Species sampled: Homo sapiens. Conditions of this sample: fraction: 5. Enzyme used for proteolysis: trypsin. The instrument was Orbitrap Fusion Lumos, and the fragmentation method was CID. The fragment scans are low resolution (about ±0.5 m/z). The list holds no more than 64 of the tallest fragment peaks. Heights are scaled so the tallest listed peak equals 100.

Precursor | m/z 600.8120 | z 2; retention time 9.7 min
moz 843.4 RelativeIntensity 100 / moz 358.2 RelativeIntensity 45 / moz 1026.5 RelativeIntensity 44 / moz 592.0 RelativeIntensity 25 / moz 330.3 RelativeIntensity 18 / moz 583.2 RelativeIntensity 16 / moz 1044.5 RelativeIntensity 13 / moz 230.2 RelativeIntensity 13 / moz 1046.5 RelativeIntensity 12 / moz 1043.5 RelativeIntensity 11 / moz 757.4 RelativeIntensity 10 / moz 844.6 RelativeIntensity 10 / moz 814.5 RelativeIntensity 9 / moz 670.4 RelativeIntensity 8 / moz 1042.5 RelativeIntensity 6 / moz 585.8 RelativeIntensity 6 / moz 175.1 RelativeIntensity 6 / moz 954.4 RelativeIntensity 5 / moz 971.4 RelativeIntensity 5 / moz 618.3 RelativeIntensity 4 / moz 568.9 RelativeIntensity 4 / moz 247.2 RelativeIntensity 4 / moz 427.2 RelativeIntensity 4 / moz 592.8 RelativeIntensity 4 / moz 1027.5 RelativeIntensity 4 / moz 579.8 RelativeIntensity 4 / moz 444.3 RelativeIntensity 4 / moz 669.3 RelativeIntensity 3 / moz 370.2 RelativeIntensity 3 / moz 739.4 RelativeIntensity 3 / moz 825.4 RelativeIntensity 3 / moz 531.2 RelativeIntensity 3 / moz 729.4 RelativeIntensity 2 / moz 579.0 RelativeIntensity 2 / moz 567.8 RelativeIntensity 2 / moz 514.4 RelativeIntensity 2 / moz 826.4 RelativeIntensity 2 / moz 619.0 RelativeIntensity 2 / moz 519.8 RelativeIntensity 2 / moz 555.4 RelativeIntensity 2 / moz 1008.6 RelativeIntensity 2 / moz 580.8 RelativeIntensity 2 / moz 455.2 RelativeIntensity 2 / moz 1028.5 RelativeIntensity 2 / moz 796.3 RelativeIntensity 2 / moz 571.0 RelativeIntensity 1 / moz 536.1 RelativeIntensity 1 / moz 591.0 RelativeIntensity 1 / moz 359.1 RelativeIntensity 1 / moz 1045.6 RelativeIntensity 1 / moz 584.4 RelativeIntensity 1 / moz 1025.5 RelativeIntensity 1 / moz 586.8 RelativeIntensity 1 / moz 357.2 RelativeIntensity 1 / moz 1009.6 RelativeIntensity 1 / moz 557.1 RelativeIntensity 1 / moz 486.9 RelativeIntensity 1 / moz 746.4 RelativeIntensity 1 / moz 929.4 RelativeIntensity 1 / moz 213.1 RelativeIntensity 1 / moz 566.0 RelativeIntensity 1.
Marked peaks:
y1	175.1
a1	330.3
b1	358.2
b1 iso1	359.1
y3-NH3	370.2
y4	444.3
y5	531.2
b3	583.2
b3 iso1	584.4
precursor-H2O^2	592.0
y6	618.3
b4	670.4
b5-H2O	739.4
b5	757.4
b6	814.5
y8-H2O	825.4
y8	843.4
y8 iso1	844.6
b8	1026.5
b8 iso1	1027.5
ID: (+229.16)-QPQSSGPDR
Estimated probability: 0.99
Modifications: a TMT 6/10/11-plex tag on the N-terminus; Chemical formula: C46[13C]4H82N15[15N]O18; Calculated monoisotopic mass: 1199.6098 Da; Precursor mass error: -0.3 ppm; Explained intensity: 70%; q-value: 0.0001; Organism: Homo sapiens; Precursor neutral mass: 1199.609 Da